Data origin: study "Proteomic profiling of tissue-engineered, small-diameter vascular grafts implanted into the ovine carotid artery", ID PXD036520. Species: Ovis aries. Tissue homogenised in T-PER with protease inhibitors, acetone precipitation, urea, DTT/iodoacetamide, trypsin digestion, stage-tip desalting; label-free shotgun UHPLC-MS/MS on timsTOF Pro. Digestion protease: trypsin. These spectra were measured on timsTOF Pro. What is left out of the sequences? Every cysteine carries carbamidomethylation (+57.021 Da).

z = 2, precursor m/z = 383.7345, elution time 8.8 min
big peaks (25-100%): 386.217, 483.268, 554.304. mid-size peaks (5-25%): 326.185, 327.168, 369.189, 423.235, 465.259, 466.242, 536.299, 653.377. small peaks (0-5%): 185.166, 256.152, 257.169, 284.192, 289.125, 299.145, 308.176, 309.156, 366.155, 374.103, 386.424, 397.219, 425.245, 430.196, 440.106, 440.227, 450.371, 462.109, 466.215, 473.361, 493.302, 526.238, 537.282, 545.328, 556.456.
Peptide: IVAPPGGR (0.98)
Modified residues: none
Calculated mass: 765.4497 Da
Precursor mass error: +6.2 ppm
Intensity explained: 77%
Bonds covered: 4 of 7
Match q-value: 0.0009
Precursor neutral mass: 765.454 Da
Residues whose order the peaks leave open: P5-R8
Ion assignments: y(6) at 554.304, y(5) at 483.268, y(4) at 386.217, y(5)-NH3 at 466.242, y(7) at 653.377, y(4)-NH3 at 369.189, y(6)-NH3 at 537.282, a(2) at 185.166, internal PPGG at 309.156, b(3) at 284.192